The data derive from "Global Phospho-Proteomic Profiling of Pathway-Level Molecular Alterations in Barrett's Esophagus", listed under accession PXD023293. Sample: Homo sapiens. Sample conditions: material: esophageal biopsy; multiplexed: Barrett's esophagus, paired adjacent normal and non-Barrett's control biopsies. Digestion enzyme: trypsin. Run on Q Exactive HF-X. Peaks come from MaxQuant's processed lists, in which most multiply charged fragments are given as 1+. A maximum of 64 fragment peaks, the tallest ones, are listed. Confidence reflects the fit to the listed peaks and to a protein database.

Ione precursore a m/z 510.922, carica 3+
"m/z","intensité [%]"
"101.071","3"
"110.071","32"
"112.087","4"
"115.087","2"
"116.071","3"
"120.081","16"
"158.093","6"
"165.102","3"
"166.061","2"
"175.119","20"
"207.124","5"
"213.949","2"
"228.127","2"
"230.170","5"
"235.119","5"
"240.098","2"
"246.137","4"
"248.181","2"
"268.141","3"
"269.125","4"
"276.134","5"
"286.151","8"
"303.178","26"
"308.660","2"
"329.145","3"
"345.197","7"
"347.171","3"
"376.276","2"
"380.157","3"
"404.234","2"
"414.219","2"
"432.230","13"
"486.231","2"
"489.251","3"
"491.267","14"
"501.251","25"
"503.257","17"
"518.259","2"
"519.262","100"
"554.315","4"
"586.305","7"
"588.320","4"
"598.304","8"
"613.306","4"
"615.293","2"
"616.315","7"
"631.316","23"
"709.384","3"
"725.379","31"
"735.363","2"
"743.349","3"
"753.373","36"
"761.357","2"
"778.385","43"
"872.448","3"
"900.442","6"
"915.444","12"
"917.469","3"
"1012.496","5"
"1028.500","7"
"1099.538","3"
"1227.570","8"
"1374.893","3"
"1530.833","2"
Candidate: (tmt)-DSSPHFQAEQR (confident)
Monoisotopic mass: 1529.7426 Da; Intensity explained: 88%; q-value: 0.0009
Peak identities: imm Q at 101.071, imm H at 110.071, imm R-NH3 at 112.087, imm F at 120.081, y1-NH3 at 158.093, y1 at 175.119, internal PH-CO at 207.124, intact tag at 230.170, internal PH at 235.119, internal FQ at 276.134, y2-NH3 at 286.151, y2 at 303.178, internal QAE at 329.145, b1 at 345.197, internal FQA at 347.171, a2 at 404.234, b2-H2O at 414.219, b2 at 432.230, y4-NH3 at 486.231, a3 at 491.267, b3-H2O at 501.251, y4 at 503.257, b3 at 519.262, a4 at 588.320, b4-H2O at 598.304, y5-H2O at 613.306, b4 at 616.315, y5 at 631.316, a5 at 725.379, b5-H2O at 735.363, b5 at 753.373, y6-NH3 at 761.357, y6 at 778.385, a6 at 872.448, b6 at 900.442, y7 at 915.444, y8 at 1012.496, b7 at 1028.500, b8 at 1099.538